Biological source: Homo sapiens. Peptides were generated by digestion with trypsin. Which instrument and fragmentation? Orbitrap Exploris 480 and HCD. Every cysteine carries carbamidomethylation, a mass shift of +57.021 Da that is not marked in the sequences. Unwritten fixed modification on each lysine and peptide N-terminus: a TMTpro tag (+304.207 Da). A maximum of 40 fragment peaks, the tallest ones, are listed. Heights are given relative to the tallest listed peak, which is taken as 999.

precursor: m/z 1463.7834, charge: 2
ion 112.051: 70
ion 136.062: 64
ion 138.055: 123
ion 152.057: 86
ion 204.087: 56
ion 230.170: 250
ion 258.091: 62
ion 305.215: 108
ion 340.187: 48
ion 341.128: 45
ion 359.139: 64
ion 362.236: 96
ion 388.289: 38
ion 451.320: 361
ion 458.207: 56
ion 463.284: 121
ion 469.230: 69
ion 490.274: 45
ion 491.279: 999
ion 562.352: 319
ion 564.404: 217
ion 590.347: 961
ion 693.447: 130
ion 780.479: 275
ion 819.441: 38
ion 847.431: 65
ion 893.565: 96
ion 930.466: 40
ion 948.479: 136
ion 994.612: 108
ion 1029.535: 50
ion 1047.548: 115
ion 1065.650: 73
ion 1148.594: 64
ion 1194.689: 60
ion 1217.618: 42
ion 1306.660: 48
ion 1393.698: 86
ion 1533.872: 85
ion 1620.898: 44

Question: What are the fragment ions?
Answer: 451.320 -> y1 +K; 564.404 -> y2 +L; 693.447 -> y3 +E; 780.479 -> y4 +S; 893.565 -> y5 +L; 994.612 -> y6 +T; 1065.650 -> y7 +A; 1194.689 -> y8 +E; 1533.872 -> y11 +PLE; 1620.898 -> y12 +S; 362.236 -> b1 +G; 491.279 -> b2 +E; 590.347 -> b3 +V; 847.431 -> b5 +PC; 948.479 -> b6 +T; 1047.548 -> b7 +V; 1148.594 -> b8 +T; 1306.660 -> b10 +SA; 1393.698 -> b11 +S; 930.466 -> b6-H2O; 1029.535 -> b7-H2O; 1217.618 -> b9-H2O; 463.284 -> a2; 562.352 -> a3; 819.441 -> a5; 258.091 -> int(PC); 340.187 -> int(PLE); 341.128 -> int(PCT-H2O); 359.139 -> int(PCT); 458.207 -> int(VPCT); 469.230 -> int(PLEE); 305.215 -> tag ion

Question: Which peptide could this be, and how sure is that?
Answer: GEVPCTVTSASPLEEATLSELK - 0.99